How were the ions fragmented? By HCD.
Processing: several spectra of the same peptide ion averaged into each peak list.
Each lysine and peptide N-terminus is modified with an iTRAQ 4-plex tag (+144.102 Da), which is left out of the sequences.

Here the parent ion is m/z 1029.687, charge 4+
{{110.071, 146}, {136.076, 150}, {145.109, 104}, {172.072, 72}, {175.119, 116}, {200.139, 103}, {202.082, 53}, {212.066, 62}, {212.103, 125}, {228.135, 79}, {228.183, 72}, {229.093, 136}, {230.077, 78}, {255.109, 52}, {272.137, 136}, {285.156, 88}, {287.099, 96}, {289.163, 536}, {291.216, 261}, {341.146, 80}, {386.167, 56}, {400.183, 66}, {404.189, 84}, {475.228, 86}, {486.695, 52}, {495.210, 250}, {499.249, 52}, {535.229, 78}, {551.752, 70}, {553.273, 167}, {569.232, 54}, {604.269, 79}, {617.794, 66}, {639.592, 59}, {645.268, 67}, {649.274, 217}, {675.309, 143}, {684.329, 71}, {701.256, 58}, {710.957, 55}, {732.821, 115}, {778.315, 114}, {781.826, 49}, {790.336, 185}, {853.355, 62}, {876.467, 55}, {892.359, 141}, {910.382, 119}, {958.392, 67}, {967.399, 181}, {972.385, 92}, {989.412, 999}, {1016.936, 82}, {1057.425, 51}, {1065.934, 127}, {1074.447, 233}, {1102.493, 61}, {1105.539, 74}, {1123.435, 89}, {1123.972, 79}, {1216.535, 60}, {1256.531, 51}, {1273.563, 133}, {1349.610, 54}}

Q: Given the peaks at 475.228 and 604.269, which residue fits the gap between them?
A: Spacing 129.041 -> glutamate (E), residue mass 129.043.

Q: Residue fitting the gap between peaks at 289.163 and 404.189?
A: The observed gap, 115.026, agrees with the residue mass of aspartate (D), 115.027.

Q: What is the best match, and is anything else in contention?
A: SNEEKNDEDDDGS[+79.9663]NNVDVVGDNIGNLPNENMDNR
Confidence: 0.99
Other candidates: none

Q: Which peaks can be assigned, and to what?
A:
- y8, 989.412
- y2, 289.163
- y8++, 495.210
- b17-H3PO4++, 1074.447
- y5, 649.274
- b11++, 790.336
- b15-H3PO4++, 967.399
- b7++, 553.273
- b9++, 675.309
- y7, 892.359
- y2-NH3, 272.137
- NN internal, 229.093
- y11, 1273.563
- PN internal, 212.103
- b14-H3PO4++, 910.382
- y1, 175.119
- b10++, 732.821
- y6, 778.315
- tag ion, 145.109
- NI-CO internal, 200.139
- GDN internal, 287.099
- y8-NH3, 972.385
- b17++, 1123.435
- NIG internal, 285.156
- b3, 475.228
- y3, 404.189
- b16-H3PO4++, 1016.936
- PNE internal, 341.146
- b18-H3PO4++, 1123.972
- b4, 604.269
- NI internal, 228.135
- ND internal, 230.077
- y4, 535.229
- b7, 1105.539
- GN internal, 172.072
- y9++, 551.752
- GDNI internal, 400.183
- b8++, 617.794
- b13-H3PO4++, 853.355
- y9, 1102.493
- y10, 1216.535
- PNENMD internal, 701.256
- VGDN internal, 386.167
- b5, 876.467
- b9, 1349.610
- ND-CO internal, 202.082
- y8-NH3++, 486.695
- y11-NH3, 1256.531
- b11-NH3++, 781.826

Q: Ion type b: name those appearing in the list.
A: b3, b4, b5, b7, b8, b9, b10, b11 and b17.

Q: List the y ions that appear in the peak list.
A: y1, y2, y3, y4, y5, y6, y7, y8, y9, y10 and y11.

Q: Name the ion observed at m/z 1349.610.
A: m/z 1349.610 is b9: the first 9 residues (SNEEKNDED), charge 1+.